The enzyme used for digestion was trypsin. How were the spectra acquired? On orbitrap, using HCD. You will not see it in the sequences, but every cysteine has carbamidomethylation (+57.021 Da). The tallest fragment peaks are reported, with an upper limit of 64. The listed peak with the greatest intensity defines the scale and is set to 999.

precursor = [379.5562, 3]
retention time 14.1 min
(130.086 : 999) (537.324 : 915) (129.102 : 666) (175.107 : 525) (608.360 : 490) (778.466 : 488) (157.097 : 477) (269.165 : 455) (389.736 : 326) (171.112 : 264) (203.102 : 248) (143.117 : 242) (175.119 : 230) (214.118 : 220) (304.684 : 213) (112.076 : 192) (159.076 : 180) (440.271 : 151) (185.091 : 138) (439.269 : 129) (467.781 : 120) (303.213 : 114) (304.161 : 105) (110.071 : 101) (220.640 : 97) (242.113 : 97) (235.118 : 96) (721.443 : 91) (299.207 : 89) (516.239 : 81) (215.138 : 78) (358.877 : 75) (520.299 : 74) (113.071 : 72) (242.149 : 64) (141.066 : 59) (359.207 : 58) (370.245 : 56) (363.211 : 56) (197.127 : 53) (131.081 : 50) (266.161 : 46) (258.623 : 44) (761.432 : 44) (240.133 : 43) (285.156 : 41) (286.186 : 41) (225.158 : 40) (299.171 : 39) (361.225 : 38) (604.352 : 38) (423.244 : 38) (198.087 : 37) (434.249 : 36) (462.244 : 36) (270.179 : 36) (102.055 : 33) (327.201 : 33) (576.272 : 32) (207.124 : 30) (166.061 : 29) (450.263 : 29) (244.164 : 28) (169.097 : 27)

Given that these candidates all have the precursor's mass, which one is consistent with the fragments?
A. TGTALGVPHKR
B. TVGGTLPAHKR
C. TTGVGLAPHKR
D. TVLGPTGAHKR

TTGVGLAPHKR, candidate C. Totals of matched b and y ions: 8 for A, 8 for B, 15 for C and 4 for D.

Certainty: 99%
Annotation:
| m/z | ion |
|---|---|
| 175.119 | y1 |
| 303.213 | y2 |
| 440.271 | y3 |
| 220.640 | y3++ |
| 537.324 | y4 |
| 269.165 | y4++ |
| 608.360 | y5 |
| 304.684 | y5++ |
| 721.443 | y6 |
| 361.225 | y6++ |
| 778.466 | y7 |
| 389.736 | y7++ |
| 439.269 | y8++ |
| 467.781 | y9++ |
| 203.102 | b2 |
| 286.186 | y2-NH3 |
| 423.244 | y3-NH3 |
| 520.299 | y4-NH3 |
| 761.432 | y7-NH3 |
| 185.091 | b2-H2O |
| 242.113 | b3-H2O |
| 175.107 | a2 |
| 129.102 | internal GV-CO |
| 131.081 | internal TG-CO |
| 141.066 | internal TG-H2O |
| 143.117 | internal GL-CO |
| 157.097 | internal GV |
| 159.076 | internal TG |
| 169.097 | internal AP |
| 171.112 | internal GL |
| 207.124 | internal PH-CO |
| 214.118 | internal GVG |
| 235.118 | internal PH |
| 242.149 | internal GLA |
| 266.161 | internal HK |
| 270.179 | internal VGL |
| 327.201 | internal GVGL |
| 363.211 | internal PHK |
| 434.249 | internal APHK |
| 110.071 | imm. H |